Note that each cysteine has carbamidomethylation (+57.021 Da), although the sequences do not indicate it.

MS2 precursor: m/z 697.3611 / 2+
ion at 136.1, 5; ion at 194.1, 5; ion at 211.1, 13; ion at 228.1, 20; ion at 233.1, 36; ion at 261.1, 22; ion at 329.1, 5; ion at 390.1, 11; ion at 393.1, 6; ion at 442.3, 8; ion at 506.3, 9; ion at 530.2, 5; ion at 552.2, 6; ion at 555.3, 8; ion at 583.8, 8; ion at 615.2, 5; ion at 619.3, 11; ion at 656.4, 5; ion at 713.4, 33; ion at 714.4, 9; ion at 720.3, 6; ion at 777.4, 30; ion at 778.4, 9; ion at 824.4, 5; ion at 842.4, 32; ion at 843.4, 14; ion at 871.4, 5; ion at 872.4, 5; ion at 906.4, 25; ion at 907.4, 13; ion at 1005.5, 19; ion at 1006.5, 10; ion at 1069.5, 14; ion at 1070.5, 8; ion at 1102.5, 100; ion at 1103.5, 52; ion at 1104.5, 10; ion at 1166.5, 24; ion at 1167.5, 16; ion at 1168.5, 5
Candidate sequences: {"VQPYEGTIIAM[Oxidation]R": "99%"}
Mods: oxidation on M11; Precursor error: +0.4 ppm; Cleavages seen: 8 of 11; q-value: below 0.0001; Protein match: Large ribosomal subunit protein bL19 (rplS, Q119S3); Location: 49-60; Species: Trichodesmium erythraeum; Measured neutral mass: 1392.708 Da; Order not fixed by the main ion series: V1-Q2, A10-R12
Interpreted peaks:
ion at 136.1, 5 <imm Y>; ion at 194.1, 5 <?>; ion at 211.1, 13 <b2-NH3>; ion at 228.1, 20 <b2>; ion at 233.1, 36 <?>; ion at 261.1, 22 <?>; ion at 329.1, 5 <?>; ion at 390.1, 11 <?>; ion at 393.1, 6 <y3>; ion at 442.3, 8 <?>; ion at 506.3, 9 <y4>; ion at 530.2, 5 <?>; ion at 552.2, 6 <?>; ion at 555.3, 8 <?>; ion at 583.8, 8 <y10++>; ion at 615.2, 5 <?>; ion at 619.3, 11 <y5>; ion at 656.4, 5 <b6-H2O>; ion at 713.4, 33 <?>; ion at 714.4, 9 <?>; ion at 720.3, 6 <y6>; ion at 777.4, 30 <y7>; ion at 778.4, 9 <y7 13C>; ion at 824.4, 5 <?>; ion at 842.4, 32 <?>; ion at 843.4, 14 <?>; ion at 871.4, 5 <b8-NH3>; ion at 872.4, 5 <?>; ion at 906.4, 25 <y8>; ion at 907.4, 13 <y8 13C>; ion at 1005.5, 19 <?>; ion at 1006.5, 10 <?>; ion at 1069.5, 14 <y9>; ion at 1070.5, 8 <y9 13C>; ion at 1102.5, 100 <?>; ion at 1103.5, 52 <?>; ion at 1104.5, 10 <?>; ion at 1166.5, 24 <y10>; ion at 1167.5, 16 <y10 13C>; ion at 1168.5, 5 <?>

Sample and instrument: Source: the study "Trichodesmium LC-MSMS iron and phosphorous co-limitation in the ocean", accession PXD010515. Sample from Trichodesmium erythraeum IMS101. The sample: strain: IMS101. The digesting enzyme was trypsin. These spectra were measured on Orbitrap Fusion. Expect fragment mass errors of up to 0.5 m/z.